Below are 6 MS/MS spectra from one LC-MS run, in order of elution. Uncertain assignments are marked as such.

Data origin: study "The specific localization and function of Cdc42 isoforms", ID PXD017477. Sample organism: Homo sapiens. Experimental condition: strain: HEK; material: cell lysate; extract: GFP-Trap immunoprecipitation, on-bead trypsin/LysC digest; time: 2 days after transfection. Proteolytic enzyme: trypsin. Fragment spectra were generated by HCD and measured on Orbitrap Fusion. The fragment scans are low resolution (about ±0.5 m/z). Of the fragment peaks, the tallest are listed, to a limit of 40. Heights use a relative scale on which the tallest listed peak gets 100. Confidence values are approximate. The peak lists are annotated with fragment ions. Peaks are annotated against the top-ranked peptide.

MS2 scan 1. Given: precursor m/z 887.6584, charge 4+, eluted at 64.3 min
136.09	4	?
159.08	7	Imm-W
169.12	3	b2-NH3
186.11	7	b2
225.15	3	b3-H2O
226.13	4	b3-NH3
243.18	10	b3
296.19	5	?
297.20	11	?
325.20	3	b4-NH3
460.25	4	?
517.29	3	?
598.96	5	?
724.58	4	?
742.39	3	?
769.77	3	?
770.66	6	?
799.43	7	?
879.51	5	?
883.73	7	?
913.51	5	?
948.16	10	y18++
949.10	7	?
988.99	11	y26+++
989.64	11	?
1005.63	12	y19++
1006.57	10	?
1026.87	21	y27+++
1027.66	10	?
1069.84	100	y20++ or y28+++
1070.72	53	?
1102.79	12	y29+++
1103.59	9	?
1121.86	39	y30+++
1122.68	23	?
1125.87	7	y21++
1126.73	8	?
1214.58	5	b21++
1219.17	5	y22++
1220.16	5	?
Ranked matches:
  ANGVEINREQWIQDAEECDRAGSVAT[-18.0106]CQAVM[+15.9949]R (10%)
  ANGVEINREQWIQDAEECDRAGS[-18.0106]VATCQAVM[+15.9949]R (10%)
  ANGVEINREQWIQDAEECD[-18.0106]RAGSVATCQAVM[+15.9949]R (5%)
Too few site-determining ions to place the modification firmly.

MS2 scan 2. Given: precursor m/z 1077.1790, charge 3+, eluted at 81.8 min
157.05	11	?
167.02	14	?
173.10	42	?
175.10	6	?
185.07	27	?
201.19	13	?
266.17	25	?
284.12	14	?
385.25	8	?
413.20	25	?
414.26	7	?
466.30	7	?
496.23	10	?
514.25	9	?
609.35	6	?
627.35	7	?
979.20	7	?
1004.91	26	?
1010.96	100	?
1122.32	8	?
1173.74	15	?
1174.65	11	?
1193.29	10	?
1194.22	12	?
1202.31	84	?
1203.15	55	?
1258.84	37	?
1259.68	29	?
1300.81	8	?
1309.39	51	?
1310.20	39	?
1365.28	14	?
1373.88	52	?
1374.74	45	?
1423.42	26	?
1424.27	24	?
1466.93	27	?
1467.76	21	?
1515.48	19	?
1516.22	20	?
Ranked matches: no reliable match

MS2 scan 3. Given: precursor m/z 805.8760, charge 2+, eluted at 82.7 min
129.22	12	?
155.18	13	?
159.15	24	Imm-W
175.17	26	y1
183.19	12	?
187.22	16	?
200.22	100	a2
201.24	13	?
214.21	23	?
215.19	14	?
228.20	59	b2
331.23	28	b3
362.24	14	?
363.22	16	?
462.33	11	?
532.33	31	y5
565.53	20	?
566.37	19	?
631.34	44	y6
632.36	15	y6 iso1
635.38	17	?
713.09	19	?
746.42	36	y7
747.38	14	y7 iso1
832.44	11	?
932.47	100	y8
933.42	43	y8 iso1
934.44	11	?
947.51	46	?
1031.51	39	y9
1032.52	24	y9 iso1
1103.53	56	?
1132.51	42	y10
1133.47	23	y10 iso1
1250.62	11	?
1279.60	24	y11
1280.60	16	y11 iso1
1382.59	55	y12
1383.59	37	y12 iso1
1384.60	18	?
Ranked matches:
  NICFTVWDVGGQDR as its M+1 isotope (90%)
Species: Homo sapiens

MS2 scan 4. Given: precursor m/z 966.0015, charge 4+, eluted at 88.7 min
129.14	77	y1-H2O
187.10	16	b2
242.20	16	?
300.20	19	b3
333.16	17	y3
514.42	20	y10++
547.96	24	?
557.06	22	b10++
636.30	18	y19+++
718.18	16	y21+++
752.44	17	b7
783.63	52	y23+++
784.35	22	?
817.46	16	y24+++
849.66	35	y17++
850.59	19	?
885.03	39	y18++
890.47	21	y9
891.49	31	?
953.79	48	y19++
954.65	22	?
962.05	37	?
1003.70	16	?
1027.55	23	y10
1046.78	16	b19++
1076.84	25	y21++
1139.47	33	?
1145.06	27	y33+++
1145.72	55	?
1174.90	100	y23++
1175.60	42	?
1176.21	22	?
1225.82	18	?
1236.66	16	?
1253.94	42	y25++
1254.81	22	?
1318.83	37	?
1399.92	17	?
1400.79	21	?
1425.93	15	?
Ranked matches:
  DAIKPNLMQTLEGTPVFVHAGPFANIAHGNSSVLADK as its M+1 isotope (85%)
Modified residues: none
Matched intensity: 58%
Species: Homo sapiens

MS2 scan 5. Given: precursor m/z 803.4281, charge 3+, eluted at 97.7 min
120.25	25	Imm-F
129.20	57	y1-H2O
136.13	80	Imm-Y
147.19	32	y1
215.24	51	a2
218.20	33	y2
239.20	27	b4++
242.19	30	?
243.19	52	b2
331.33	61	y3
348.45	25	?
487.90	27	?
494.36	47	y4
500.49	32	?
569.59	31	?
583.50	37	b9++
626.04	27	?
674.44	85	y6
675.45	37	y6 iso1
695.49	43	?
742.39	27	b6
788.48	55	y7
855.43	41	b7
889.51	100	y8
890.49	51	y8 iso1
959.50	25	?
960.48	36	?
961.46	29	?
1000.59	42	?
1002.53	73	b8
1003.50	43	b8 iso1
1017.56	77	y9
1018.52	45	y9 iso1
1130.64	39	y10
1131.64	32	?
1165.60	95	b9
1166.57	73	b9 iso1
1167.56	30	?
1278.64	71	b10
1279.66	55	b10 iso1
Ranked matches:
  LEAYQHLFYLLQTNPT(-18.01)YLAK (85%)
Modified residues: dehydration on T16
Matched intensity: 78%
Species: Homo sapiens

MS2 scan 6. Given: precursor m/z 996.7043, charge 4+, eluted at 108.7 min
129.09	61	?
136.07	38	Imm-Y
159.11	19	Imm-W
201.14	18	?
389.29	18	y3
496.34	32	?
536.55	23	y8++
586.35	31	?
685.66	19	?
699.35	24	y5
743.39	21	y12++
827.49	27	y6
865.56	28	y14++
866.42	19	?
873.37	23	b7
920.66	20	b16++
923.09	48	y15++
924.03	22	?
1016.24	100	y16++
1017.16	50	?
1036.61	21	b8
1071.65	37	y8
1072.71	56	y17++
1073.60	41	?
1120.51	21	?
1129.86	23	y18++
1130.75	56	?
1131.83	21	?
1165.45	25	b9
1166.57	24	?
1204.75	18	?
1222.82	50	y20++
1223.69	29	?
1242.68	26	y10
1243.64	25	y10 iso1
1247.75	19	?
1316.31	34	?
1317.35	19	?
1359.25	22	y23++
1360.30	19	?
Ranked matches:
  LKEEEDEYETSGEGQDIWDMLDKGNPFQFYLTR as its M+1 isotope (95%)
Modified residues: none
Matched intensity: 55%
Species: Homo sapiens